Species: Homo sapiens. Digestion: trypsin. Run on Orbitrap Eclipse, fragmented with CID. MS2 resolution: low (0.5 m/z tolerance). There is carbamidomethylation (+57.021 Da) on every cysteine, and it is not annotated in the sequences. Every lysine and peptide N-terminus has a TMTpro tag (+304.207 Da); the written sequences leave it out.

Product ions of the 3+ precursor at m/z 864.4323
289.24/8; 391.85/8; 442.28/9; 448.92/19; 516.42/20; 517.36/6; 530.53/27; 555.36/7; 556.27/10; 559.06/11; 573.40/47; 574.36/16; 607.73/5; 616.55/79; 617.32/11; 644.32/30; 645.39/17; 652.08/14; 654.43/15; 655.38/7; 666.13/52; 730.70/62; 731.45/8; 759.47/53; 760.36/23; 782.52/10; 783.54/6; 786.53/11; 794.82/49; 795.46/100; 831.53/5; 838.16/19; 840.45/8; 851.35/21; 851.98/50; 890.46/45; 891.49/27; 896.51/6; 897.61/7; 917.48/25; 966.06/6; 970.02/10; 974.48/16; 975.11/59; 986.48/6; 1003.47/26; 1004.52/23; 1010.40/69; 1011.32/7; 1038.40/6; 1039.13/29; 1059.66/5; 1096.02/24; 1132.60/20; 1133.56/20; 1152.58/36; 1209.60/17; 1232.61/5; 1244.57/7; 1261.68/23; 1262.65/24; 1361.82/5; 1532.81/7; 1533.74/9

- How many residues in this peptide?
  Its length is 20 residues.

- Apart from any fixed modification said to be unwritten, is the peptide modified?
  No reportable modification.

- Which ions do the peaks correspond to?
  289.24 (y2), 516.42 (y4), 573.40 (y5), 644.32 (y6), 759.47 (y7), 890.46 (y8), 1003.47 (y9), 1132.60 (y10), 1261.68 (y11), 1532.81 (y14), 442.28 (b1), 654.43 (b3), 782.52 (b4), 391.85 (b4^2), 448.92 (b5^2), 1059.66 (b6), 530.53 (b6^2), 559.06 (b7^2), 616.55 (b8^2), 666.13 (b9^2), 730.70 (b10^2), 794.82 (b11^2), 851.35 (b12^2), 974.48 (b14^2), 1010.40 (b15^2), 1096.02 (b17^2), 556.27 (y5-NH3), 986.48 (y9-NH3), 1244.57 (y11-NH3), 517.36 (y4+i), 574.36 (y5+i), 655.38 (b3+i), 760.36 (y7+i), 783.54 (b4+i), 891.49 (y8+i), 1533.74 (y14+i)

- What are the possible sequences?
  HLVQNYGDVEELMDAGNINR, probability 0.99

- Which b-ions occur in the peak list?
  b1, b3, b4, b5, b6, b7, b8, b9, b10, b11, b12, b14, b15 and b17.

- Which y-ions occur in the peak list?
  y2, y4, y5, y6, y7, y8, y9, y10, y11 and y14.

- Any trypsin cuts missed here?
  None present.

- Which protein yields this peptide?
  Kinesin-like protein KIF16B (KIF16B, Q96L93), residues 190 to 209.